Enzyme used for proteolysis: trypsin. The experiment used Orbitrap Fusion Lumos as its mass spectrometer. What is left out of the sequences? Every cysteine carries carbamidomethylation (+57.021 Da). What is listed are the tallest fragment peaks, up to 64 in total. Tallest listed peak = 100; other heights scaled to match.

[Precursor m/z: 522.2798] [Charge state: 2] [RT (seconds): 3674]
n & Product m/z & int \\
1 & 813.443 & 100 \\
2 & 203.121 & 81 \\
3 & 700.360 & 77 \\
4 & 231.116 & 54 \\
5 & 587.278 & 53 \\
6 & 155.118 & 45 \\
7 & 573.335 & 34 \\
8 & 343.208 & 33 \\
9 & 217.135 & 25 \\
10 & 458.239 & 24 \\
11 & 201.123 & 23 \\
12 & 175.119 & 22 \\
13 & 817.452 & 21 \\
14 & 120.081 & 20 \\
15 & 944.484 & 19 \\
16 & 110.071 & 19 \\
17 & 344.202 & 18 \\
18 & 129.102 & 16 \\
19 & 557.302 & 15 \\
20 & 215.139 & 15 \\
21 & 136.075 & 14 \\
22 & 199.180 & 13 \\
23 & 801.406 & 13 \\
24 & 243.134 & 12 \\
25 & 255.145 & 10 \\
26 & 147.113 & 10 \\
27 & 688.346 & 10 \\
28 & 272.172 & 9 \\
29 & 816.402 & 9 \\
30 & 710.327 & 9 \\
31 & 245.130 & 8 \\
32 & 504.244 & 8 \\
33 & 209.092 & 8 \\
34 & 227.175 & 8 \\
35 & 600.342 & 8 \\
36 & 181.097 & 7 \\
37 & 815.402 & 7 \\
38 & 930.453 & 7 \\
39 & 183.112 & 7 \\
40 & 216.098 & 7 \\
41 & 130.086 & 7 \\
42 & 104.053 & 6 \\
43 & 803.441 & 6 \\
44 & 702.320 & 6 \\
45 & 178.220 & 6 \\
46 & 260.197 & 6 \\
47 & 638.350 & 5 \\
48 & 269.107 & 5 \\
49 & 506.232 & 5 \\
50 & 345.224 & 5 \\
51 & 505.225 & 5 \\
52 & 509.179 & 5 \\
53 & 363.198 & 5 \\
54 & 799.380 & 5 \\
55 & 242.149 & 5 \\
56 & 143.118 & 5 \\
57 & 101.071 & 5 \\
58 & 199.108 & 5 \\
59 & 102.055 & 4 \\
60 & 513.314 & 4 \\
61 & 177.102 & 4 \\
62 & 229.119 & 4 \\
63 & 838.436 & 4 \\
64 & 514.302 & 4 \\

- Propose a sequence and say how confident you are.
  VMLLEDAPR - secure, 99%

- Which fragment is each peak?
  y_1+ 175.119
y_2+ 272.172
y_3+ 343.208
y_4+ 458.239
y_5+ 587.278
y_6+ 700.360
y_7+ 813.443
y_8+ 944.484
b_2+ 231.116
b_3+ 344.202
y_2-NH3+ 255.145
a_2+ 203.121
int LL-CO 199.180
int LE-CO 215.139
int ML-CO 217.135
int LL 227.175
int LE 243.134
int ML 245.130
imm E 102.055
imm M 104.053

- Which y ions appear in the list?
  y1, y2, y3, y4, y5, y6, y7 and y8.

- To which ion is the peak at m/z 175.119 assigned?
  m/z 175.119 is assigned as y_1+, that is, the last residue (R), charge 1+.

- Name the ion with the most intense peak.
  m/z 813.443 represents y_7+, namely the last 7 residues (LLEDAPR), charge 1+.